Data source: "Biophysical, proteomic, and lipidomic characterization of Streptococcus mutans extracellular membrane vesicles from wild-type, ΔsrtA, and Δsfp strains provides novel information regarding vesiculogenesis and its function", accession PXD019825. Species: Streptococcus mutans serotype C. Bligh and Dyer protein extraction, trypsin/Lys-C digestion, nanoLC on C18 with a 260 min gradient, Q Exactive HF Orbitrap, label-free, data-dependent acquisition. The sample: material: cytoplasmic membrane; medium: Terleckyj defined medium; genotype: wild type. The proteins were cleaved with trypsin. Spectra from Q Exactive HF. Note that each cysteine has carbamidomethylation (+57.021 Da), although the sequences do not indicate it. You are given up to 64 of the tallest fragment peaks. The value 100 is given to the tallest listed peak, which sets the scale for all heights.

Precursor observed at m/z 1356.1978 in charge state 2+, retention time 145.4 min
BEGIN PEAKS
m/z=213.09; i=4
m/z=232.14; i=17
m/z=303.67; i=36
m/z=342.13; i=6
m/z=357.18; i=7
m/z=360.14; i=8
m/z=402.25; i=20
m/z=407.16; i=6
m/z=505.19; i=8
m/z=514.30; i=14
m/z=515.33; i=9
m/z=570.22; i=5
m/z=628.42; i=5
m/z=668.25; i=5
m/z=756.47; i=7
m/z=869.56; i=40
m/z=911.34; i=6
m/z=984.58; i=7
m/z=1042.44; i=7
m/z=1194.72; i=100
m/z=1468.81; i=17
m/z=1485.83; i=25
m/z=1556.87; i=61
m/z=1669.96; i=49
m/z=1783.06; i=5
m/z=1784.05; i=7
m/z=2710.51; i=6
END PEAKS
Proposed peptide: ETEYYDQILAQYPIDLQILGIGR [high, 99%]
Modifications: none
Molecular formula: C124H191N29O39
Share of listed intensity explained: 89%
Backbone bonds with an ion: 13 of 22
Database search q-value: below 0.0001
From protein: Glucosamine-6-phosphate deaminase (nagB, Q8DV70)
Protein's organism: Streptococcus mutans
Order not shown by the fragments: E1-E3, Y4-Q7, Q11-Y12, P13-I14, G20-I21, G22-R23
Ions assigned:
BEGIN PEAKS
m/z=213.09; i=4; label=b2-H2O
m/z=232.14; i=17; label=y2
m/z=303.67; i=36; label=n/a
m/z=342.13; i=6; label=b3-H2O
m/z=357.18; i=7; label=internal DQI
m/z=360.14; i=8; label=b3
m/z=402.25; i=20; label=y4
m/z=407.16; i=6; label=internal YDQ
m/z=505.19; i=8; label=b4-H2O
m/z=514.30; i=14; label=n/a
m/z=515.33; i=9; label=y5
m/z=570.22; i=5; label=internal YYDQ
m/z=628.42; i=5; label=y6
m/z=668.25; i=5; label=b5-H2O
m/z=756.47; i=7; label=y7
m/z=869.56; i=40; label=y8
m/z=911.34; i=6; label=b7-H2O
m/z=984.58; i=7; label=y9
m/z=1042.44; i=7; label=b8
m/z=1194.72; i=100; label=y11
m/z=1468.81; i=17; label=y13-NH3
m/z=1485.83; i=25; label=y13
m/z=1556.87; i=61; label=y14
m/z=1669.96; i=49; label=y15
m/z=1783.06; i=5; label=y16
m/z=1784.05; i=7; label=y16 iso1
m/z=2710.51; i=6; label=n/a
END PEAKS